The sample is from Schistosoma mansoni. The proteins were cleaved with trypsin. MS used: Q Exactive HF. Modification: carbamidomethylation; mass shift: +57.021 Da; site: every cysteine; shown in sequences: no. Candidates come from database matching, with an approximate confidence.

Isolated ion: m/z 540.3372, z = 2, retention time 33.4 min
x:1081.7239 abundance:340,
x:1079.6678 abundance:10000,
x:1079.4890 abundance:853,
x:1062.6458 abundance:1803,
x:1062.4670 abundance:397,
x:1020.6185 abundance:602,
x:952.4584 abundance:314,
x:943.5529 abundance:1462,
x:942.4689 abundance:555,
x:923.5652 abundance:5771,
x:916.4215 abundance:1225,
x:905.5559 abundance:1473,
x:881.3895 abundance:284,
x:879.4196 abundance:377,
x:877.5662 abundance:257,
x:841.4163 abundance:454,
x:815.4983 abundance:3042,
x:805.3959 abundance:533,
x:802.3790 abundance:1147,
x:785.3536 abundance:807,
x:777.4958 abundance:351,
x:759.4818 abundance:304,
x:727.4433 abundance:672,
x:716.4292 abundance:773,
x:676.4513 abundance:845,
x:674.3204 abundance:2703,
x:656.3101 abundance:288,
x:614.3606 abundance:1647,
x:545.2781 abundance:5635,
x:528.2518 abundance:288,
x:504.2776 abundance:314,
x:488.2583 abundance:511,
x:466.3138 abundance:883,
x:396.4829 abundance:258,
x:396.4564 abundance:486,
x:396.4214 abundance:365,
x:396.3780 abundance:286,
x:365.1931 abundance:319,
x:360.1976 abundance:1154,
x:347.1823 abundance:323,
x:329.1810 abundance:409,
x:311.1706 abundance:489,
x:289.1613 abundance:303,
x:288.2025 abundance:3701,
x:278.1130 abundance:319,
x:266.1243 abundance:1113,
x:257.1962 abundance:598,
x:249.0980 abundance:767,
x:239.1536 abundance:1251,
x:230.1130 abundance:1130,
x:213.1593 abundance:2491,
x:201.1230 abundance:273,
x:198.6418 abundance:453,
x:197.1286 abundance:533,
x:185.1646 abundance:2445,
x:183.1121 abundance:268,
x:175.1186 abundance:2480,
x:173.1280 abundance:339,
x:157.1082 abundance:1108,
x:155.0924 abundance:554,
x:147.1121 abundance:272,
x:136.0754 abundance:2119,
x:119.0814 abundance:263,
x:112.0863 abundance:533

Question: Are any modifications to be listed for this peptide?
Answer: No modifications to list.

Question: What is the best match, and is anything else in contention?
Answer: {"RPVLPITQR": 0.99}

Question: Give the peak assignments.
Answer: 112.0863: imm R-NH3, 157.1082: y1-H2O, 175.1186: y1, 466.3138: b4, 614.3606: y5, 676.4513: b6, 727.4433: y6, 759.4818: b7-H2O, 777.4958: b7, 877.5662: a8, 905.5559: b8, 923.5652: y8, 1079.6678: prec
Probably mixed in: VLVTQYNQEGQANR (3+, m/z 540.61): 213.1593: b2, 289.1613: y2, 360.1976: y3, 488.2583: y4, 545.2781: y5, 674.3204: y6, 802.3790: y7, 916.4215: y8, 1079.4890: y9